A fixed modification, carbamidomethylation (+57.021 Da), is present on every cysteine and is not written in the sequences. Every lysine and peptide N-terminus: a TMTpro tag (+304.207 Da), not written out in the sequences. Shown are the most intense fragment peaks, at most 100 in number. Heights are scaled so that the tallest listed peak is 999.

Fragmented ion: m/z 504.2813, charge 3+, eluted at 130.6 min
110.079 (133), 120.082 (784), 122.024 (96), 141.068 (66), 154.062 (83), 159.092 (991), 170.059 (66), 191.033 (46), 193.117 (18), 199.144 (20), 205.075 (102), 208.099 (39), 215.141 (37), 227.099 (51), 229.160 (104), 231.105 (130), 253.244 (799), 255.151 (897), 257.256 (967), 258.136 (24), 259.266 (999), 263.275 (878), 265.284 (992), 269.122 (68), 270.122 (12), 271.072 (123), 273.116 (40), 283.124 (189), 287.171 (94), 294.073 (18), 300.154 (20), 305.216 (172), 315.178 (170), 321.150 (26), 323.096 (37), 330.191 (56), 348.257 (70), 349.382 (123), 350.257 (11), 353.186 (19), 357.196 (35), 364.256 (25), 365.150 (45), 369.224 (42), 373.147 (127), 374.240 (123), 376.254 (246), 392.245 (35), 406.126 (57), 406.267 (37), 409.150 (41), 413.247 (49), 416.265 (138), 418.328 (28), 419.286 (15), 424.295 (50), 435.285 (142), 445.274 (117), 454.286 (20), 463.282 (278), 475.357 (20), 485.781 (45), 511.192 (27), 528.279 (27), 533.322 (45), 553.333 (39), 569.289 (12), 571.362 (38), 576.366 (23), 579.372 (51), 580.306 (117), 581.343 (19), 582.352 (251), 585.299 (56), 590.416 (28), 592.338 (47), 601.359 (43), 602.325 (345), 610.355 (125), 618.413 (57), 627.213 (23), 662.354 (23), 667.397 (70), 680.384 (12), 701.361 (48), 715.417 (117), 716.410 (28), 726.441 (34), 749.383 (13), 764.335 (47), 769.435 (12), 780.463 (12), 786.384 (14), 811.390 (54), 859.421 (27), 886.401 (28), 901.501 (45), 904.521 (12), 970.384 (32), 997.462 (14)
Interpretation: ASFWLGELQR (98%)
Calculated mass: 1509.8265 Da | Precursor error: -2.9 ppm | Share of listed intensity explained: 30% | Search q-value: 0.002 | Source protein: Transportin-3 (Tnpo3, G3GZ54) | Protein positions: 30-39 | Precursor neutral mass: 1509.822 Da | Residues the ladder does not order: G6-E7, L8-R10
Peak annotations:
120.082 imm(F)
159.092 imm(W)
305.216 tag ion
348.257 a(1)
357.196 WLG internal
376.254 b(1)
416.265 y(3)
435.285 a(2)
445.274 b(2)-H2O
463.282 b(2)
528.279 y(4)-NH3
582.352 a(3)
585.299 y(5)-NH3
592.338 b(3)-H2O
602.325 y(5)
610.355 b(3)
715.417 y(6)
901.501 y(7)

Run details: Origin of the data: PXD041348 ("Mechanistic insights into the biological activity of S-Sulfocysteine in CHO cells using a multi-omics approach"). Species of origin: Cricetulus griseus. Digestion was done with trypsin. Mass spectrometer used: timsTOF Pro.